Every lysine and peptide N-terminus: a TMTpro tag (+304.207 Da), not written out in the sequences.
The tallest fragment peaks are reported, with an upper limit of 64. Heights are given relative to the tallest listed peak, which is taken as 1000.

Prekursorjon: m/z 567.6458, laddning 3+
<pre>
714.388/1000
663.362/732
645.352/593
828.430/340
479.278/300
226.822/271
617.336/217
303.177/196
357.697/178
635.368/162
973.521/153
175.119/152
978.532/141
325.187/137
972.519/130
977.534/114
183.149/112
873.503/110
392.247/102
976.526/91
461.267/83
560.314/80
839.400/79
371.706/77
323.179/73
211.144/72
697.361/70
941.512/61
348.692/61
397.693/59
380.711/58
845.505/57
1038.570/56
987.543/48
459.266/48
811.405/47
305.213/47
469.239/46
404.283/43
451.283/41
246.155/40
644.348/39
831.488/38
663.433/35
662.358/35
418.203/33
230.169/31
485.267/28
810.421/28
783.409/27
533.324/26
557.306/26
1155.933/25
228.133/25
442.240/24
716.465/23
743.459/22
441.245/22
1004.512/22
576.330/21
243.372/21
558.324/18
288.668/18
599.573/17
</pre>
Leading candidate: SSPSPLNPGTNVAR
Confidence in the match: very high, 99%
Modifications: only the fixed ones; Calculated monoisotopic mass: 1699.9178 Da; Intensity explained: 72%; Precursor neutral mass: 1699.916 Da; Order not fixed by the main ion series: N11-V12
Ions assigned: 175.12 (y1) | 246.16 (y2) | 459.27 (y4) | 560.31 (y5) | 617.34 (y6) | 714.39 (y7) | 357.70 (y7²⁺) | 828.43 (y8) | 941.51 (y9) | 1038.57 (y10) | 392.25 (b1) | 479.28 (b2) | 576.33 (b3) | 663.36 (b4) | 873.50 (b6) | 987.54 (b7) | 442.24 (y4-NH3) | 697.36 (y7-NH3) | 348.69 (y7-H2O²⁺) | 810.42 (y8-H2O) | 811.41 (y8-NH3) | 461.27 (b2-H2O) | 558.32 (b3-H2O) | 645.35 (b4-H2O) | 451.28 (a2) | 635.37 (a4) | 845.51 (a6) | 183.15 (int. PL-CO) | 211.14 (int. PL) | 228.13 (int. LN) | 325.19 (int. PLN) | 469.24 (int. PGTNV) | 305.21 (intact tag)

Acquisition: Protein digestion was performed with trypsin. Recorded on Orbitrap Fusion Lumos.